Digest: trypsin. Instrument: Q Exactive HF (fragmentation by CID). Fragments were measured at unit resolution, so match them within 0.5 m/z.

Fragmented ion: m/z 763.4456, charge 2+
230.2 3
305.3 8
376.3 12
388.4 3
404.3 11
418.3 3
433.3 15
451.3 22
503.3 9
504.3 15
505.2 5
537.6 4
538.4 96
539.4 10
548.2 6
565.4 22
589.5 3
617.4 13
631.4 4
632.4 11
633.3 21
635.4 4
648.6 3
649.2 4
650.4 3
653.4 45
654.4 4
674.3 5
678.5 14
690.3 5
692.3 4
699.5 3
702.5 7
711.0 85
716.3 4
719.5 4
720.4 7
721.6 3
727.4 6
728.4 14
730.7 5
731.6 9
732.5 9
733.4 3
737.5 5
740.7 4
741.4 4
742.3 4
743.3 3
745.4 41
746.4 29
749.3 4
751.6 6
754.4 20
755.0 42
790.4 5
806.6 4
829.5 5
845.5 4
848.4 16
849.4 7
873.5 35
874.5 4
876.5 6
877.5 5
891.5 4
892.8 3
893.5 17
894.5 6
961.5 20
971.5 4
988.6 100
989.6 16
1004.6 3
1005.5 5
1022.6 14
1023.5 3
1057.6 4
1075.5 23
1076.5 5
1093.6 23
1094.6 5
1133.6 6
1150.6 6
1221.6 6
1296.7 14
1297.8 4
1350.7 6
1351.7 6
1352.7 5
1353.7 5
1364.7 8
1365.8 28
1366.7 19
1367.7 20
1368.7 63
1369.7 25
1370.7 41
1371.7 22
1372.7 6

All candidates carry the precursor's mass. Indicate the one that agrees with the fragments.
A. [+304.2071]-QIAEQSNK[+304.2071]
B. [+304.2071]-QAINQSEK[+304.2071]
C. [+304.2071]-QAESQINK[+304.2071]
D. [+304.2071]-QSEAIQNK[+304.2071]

C. The b and y ion matches total 9 for A, 8 for B, 14 for C and 11 for D.

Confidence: 0.99
Fragment matches: 451.3 [y1 +K[+304.2071]]; 565.4 [y2 +N]; 678.5 [y3 +I]; 806.6 [y4 +Q]; 893.5 [y5 +S]; 1022.6 [y6 +E]; 1093.6 [y7 +A]; 504.3 [b2 +[+304.2071]-QA]; 633.3 [b3 +E]; 720.4 [b4 +S]; 848.4 [b5 +Q]; 961.5 [b6 +I]; 1075.5 [b7 +N]; 548.2 [y2-NH3]; 876.5 [y5-NH3]; 1004.6 [y6-H2O]; 1005.5 [y6-NH3]; 538.4 [y7-H2O 2+]; 1057.6 [b7-H2O]; 692.3 [a4]; 433.3 [b1 or y1-H2O]; 754.4 [parent-H2O 2+]; 505.2 [b2 isotope]; 849.4 [b5 isotope]; 894.5 [y5 isotope]; 1023.5 [y6 isotope]; 1094.6 [y7 isotope]